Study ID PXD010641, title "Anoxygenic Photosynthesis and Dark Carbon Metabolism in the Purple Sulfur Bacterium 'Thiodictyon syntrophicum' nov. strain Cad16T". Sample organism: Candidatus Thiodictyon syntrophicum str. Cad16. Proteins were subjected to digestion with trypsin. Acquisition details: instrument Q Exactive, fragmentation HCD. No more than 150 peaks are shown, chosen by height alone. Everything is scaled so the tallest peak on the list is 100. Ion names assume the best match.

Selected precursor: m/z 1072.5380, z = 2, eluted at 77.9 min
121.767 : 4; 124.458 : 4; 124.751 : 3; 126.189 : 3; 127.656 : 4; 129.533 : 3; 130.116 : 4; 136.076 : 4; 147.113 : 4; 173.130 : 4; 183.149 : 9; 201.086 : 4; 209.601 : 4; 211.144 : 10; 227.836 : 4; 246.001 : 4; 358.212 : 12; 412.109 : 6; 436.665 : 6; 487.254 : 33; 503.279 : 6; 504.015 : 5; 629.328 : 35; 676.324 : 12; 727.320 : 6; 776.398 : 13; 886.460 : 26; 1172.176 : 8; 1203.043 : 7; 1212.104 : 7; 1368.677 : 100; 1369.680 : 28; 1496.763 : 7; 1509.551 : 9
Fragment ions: y1 147.11; y7 676.32; y9 886.46; y14 1368.68; b2 211.14; b3 358.21; b4 487.25; b6 629.33; b7 776.40; a2 183.15; int(EA) 201.09; y14 iso1 1369.68
Likeliest peptide: PLFEAAFPGEAQPISADNAAK
Confidence: 90%
Competing matches: none
Formula: C97H146N24O31 | Calculated monoisotopic mass: 2143.0586 Da | Mass error: +1.3 ppm | From protein: Cytochrome-c peroxidase (THSYN_17515, A0A2K8UAI7) | Position in protein: 150-170 | Organism: Candidatus Thiodictyon | Residues whose order the peaks leave open: P1-L2, P8-Q12, P13-I14, S15-A20